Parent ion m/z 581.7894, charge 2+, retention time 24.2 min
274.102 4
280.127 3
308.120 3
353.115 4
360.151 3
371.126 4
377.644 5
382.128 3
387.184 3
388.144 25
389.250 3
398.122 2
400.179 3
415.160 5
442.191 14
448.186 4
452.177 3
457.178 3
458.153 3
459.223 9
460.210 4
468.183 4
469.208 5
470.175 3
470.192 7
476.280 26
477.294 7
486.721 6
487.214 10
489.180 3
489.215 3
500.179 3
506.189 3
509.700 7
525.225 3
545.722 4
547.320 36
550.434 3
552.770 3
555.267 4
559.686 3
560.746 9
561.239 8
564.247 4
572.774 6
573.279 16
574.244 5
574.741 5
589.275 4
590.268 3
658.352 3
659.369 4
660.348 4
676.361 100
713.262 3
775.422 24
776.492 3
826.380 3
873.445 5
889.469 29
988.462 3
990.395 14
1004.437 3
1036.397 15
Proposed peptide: SGENVEASLTR
Assignment confidence: high
Precursor mass error: +1.4 ppm
Explained intensity: 60%
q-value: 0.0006
Measured neutral mass: 1161.564 Da
Assignments:
- 274.102: b3
- 360.151: a4
- 371.126: b4-17
- 387.184: int VEAS
- 388.144: b4
- 389.250: y3
- 400.179: int GENV
- 469.208: b5-18
- 470.192: b5-17
- 476.280: y4
- 487.214: b5
- 547.320: y5
- 572.774: parent-18^2
- 573.279: parent-17^2
- 658.352: y6-18
- 676.361: y6
- 775.422: y7
- 889.469: y8
- 988.462: b10

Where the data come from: The biological source of the sample is Flavobacterium johnsoniae. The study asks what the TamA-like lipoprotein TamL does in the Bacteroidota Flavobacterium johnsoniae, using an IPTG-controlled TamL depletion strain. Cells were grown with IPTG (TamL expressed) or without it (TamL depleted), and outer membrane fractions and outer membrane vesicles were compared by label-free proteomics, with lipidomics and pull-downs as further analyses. The sample: medium: CYE medium. Proteolysis was carried out with trypsin. Acquisition instrument: timsTOF Pro.